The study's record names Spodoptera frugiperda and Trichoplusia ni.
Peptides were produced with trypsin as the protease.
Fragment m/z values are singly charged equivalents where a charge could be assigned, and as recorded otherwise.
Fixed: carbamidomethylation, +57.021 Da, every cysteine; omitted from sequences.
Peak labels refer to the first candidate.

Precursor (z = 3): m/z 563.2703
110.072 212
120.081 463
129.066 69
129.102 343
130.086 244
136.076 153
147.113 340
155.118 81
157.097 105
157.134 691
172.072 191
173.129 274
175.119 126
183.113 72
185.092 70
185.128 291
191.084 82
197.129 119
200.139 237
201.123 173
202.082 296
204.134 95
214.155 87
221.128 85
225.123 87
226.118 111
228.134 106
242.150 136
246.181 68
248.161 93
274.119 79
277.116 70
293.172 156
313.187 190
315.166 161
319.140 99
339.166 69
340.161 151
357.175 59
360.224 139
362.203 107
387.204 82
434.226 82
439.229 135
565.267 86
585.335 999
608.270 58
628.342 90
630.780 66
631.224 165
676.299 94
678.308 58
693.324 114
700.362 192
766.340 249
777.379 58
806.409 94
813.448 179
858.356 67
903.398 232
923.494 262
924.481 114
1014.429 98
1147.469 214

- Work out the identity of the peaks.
  147.113 is y1 +K, 248.161 is y2 +T, 362.203 is y3 +N, 608.270 is y5 +MD, 766.340 is y7 +GT, 903.398 is y8 +H, 1147.469 is y10 +DE, 630.780 is y11^2 +L, 201.123 is b2 +LS, 315.166 is b3 +N, 129.102 is y1-H2O, 130.086 is y1-NH3, 1014.429 is y9-H2O, 183.113 is b2-H2O, 173.129 is a2, 110.072 is immonium H

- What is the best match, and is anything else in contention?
  LSNLLDEHGTMDNTK
Reliability: firm, 99%
Next best: none

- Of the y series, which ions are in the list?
  y1, y2, y3, y5, y7, y8, y10 and y11.

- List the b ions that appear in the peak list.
  b2 and b3.

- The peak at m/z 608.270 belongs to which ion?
  That's y5 at m/z 608.270, in other words the last 5 residues (MDNTK), charge 1+.